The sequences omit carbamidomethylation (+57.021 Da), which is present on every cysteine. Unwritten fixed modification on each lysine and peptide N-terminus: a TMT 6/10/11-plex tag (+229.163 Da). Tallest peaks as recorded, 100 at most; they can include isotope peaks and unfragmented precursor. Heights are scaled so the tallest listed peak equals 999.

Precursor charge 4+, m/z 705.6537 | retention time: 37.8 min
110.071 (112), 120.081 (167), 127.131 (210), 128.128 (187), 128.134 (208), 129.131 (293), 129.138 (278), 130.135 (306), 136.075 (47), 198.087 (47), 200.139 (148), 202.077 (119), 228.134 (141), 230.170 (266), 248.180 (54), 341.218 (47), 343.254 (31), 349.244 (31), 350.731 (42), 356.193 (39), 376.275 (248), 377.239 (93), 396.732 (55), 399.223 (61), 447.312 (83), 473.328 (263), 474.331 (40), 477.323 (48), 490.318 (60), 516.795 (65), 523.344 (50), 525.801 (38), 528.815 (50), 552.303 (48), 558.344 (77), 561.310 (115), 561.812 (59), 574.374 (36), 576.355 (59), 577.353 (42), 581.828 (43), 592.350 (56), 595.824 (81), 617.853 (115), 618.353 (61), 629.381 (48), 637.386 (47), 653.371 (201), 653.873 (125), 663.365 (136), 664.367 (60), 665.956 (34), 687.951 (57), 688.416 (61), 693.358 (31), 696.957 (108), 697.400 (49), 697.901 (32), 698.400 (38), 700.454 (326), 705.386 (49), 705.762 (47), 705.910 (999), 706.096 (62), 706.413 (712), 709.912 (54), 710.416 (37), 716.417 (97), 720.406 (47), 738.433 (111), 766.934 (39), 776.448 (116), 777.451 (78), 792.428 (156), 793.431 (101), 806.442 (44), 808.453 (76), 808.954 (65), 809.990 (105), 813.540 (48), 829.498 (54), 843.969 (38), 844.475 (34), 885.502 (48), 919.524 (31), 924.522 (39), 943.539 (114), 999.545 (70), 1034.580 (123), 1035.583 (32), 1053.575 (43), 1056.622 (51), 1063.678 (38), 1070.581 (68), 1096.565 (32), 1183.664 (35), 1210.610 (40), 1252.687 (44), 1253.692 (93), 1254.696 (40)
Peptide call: NTLPHLSELALGGTAVGTGLNTPK
Reliability: confident
Next best: n/a
PTMs: only the fixed ones
Calculated monoisotopic mass: 2818.5958 Da
Error: -3.6 ppm
Backbone bonds with an ion: 11 of 23
Order taken from the database: N1-L3, P4-H5, L6-E8, T14-L20
Marked peaks: 376.28 (y1); 473.33 (y2); 574.37 (y3); 688.42 (y4); 558.34 (b3); 396.73 (b5++); 561.31 (b8++); 617.85 (b9++); 653.37 (b10++); 709.91 (b11++); 766.93 (b13++); 637.39 (b4-H2O); 552.30 (b8-H2O++); 808.45 (b14-H2O++); 843.97 (b15-H2O++); 228.13 (internal LGG); 110.07 (imm(H)); 230.17 (intact tag); 127.13 (tag reporter); 128.13 (tag reporter); 128.13 (tag reporter); 129.13 (tag reporter); 129.14 (tag reporter); 130.14 (tag reporter); 474.33 (y2 13C); 561.81 (b8++ 13C); 618.35 (b9++ 13C); 653.87 (b10++ 13C); 710.42 (b11++ 13C); 808.95 (b14-H2O++ 13C); 844.48 (b15-H2O++ 13C)

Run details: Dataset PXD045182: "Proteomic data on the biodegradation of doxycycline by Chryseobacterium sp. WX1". The sample analysed here came from Chryseobacterium sp. P567. Conditions of this sample: strain: WX1; material: cells; time: 24 h; medium: doxycycline degradation medium. The peptides result from digestion with trypsin. Acquired on Orbitrap Exploris 480 with HCD.